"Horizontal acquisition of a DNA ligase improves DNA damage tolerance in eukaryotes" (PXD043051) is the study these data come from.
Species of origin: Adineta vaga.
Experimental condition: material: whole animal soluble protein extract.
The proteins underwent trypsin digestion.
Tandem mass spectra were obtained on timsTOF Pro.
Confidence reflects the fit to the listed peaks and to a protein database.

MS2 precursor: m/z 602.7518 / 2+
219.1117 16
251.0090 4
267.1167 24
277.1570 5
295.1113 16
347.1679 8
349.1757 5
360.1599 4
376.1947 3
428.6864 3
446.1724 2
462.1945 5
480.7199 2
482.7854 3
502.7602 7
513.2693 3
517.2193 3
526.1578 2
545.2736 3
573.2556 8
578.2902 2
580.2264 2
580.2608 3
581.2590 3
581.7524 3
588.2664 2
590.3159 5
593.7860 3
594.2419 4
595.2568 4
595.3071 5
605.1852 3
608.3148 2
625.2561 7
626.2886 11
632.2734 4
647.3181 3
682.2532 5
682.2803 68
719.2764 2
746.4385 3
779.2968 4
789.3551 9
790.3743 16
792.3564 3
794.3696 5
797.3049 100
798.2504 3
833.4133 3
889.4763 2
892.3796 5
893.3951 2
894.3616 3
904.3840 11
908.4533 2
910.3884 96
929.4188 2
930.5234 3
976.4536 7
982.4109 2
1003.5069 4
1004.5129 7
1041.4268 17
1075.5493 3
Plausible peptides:
1) YMIDGYDGDR (99%)
Modifications: none | Elemental formula: C51H73N13O19S | Theoretical neutral mass: 1203.4866 Da | Error: +2.0 ppm | Matched intensity: 62% | Cleavages seen: 7 of 9 | Observed mass: 1203.489 Da
Peak identities: 797.3049 = y7, 910.3884 = y8, 682.2803 = y6, 267.1167 = a2, 1041.4268 = y9, 295.1113 = b2, 347.1679 = y3, 625.2561 = y5, 462.1945 = y4, 892.3796 = y8-H2O, 779.2968 = y7-H2O, 594.2419 = precursor-NH3^2, 360.1599 = int MID